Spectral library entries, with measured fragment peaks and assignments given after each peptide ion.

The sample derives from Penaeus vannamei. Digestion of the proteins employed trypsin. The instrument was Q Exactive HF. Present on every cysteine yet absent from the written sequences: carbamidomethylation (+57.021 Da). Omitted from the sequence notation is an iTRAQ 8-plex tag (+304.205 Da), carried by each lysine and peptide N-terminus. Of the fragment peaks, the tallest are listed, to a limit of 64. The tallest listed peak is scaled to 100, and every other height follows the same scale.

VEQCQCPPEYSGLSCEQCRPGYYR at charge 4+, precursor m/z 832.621
{101.071, 8} [imm(Q)],
{129.066, 7},
{133.043, 41} [imm(C(cam))],
{136.076, 5} [imm(Y)],
{143.099, 6},
{145.100, 10},
{146.092, 8},
{175.119, 17} [y1+],
{178.065, 7},
{195.113, 9} [int PP],
{198.087, 7},
{199.108, 8} [int PE-CO],
{201.182, 7},
{219.192, 10},
{227.102, 16} [int PE],
{240.098, 5} [int EQ-H2O],
{258.111, 6} [int EQ],
{272.069, 7},
{289.096, 26} [int QC],
{305.209, 12},
{306.121, 5},
{324.155, 17} [int PPE],
{331.194, 11},
{339.706, 11},
{365.704, 9},
{376.290, 5} [a1+],
{400.128, 8},
{403.275, 5},
{404.278, 78} [b1+],
{406.273, 5},
{411.208, 14},
{417.155, 5} [int QCQ],
{428.310, 12},
{459.225, 5},
{509.747, 6},
{533.321, 46} [b2+],
{555.253, 24},
{633.385, 5} [a3+],
{655.320, 18} [y5+],
{661.380, 45} [b3+],
{707.976, 13} [y17+++],
{730.404, 7},
{738.310, 11} [y11++],
{740.327, 69} [y18+++],
{793.415, 7} [a4+],
{821.412, 20} [b4+],
{823.368, 18} [y13++],
{866.880, 29} [y14++],
{921.479, 6},
{948.414, 39} [y15++],
{949.446, 44},
{950.466, 14},
{1003.928, 5} [y16-H2O++],
{1012.935, 16} [y16++],
{1018.489, 13},
{1052.955, 6} [y17-NH3++],
{1061.460, 60} [y17++],
{1081.501, 16},
{1090.484, 5},
{1100.986, 6} [y18-H2O++],
{1101.481, 15} [y18-NH3++],
{1109.521, 29},
{1109.989, 100} [y18++],
{1190.010, 17} [y19++]
How sure: 0.99

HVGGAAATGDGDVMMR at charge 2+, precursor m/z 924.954
{110.071, 15} [imm(H)],
{139.087, 21},
{141.093, 20},
{143.101, 7},
{145.099, 10},
{147.110, 19},
{149.116, 19},
{157.097, 8} [int VG],
{159.104, 9},
{163.111, 5},
{175.119, 30} [y1+],
{201.182, 16},
{203.184, 18},
{205.190, 21},
{210.087, 5},
{219.193, 11},
{221.194, 16},
{223.201, 14},
{289.132, 8} [y2-NH3+],
{305.207, 20},
{323.220, 7},
{414.271, 39} [a1+],
{419.250, 30},
{420.175, 5} [y3-NH3+],
{437.199, 5} [y3+],
{441.266, 6},
{442.265, 100} [b1+],
{504.338, 11},
{513.339, 15} [a2+],
{532.334, 19},
{536.268, 71} [y4+],
{541.333, 32} [b2+],
{598.356, 10} [b3+],
{603.262, 4},
{615.373, 12},
{655.380, 6} [b4+],
{657.318, 14} [b12++],
{679.369, 17},
{698.426, 4} [a5+],
{708.316, 70} [y6+],
{714.440, 10},
{726.416, 8} [b5+],
{778.439, 9},
{797.454, 7} [b6+],
{813.857, 4},
{843.480, 5},
{860.510, 51},
{868.493, 5} [b7+],
{907.476, 7},
{915.946, 7} [prec-H2O++],
{981.418, 5} [y9+],
{1052.451, 6} [y10+],
{1123.490, 9} [y11+],
{1141.580, 9} [b10+],
{1142.597, 5},
{1251.537, 9} [y13+],
{1252.564, 4},
{1308.568, 53} [y14+],
{1313.635, 9} [b12+],
{1314.658, 5},
{1407.637, 40} [y15+],
{1417.628, 9},
{1527.698, 4},
{1544.696, 64}
How sure: 0.99